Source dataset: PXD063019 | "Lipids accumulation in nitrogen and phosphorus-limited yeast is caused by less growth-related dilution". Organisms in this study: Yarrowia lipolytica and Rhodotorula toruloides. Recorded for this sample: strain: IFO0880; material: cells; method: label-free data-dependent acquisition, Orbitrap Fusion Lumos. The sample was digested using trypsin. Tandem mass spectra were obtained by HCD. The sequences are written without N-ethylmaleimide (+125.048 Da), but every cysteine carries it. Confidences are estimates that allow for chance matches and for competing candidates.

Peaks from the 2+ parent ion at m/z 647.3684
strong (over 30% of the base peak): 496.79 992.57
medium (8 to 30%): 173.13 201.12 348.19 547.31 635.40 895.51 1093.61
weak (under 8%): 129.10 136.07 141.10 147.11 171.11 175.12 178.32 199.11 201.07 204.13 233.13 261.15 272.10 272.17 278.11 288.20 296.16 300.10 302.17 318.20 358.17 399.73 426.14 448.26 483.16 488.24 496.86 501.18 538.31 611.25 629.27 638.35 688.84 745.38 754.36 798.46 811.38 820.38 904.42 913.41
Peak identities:
y1	175.12
y2	288.20
y5	635.40
y5^2+	318.20
y6	798.46
y6^2+	399.73
y7	895.51
y7^2+	448.26
y8	992.57
y8^2+	496.79
y9	1093.61
y9^2+	547.31
b2	201.12
b3	302.17
y9-H2O^2+	538.31
a2	173.13
precursor-H2O^2+	638.35
internal TP-CO	171.11
internal TP	199.11
internal TPP	296.16
internal PPY	358.17
Imm-Y	136.07
Possible sequences:
* SITPPYPHLLR [almost certain]
Modifications: none | Theoretical neutral mass: 1292.7241 Da | Matched intensity: 82% | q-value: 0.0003 | Observed mass: 1292.722 Da | Stretches of unproven order: S1-I2, P7-L9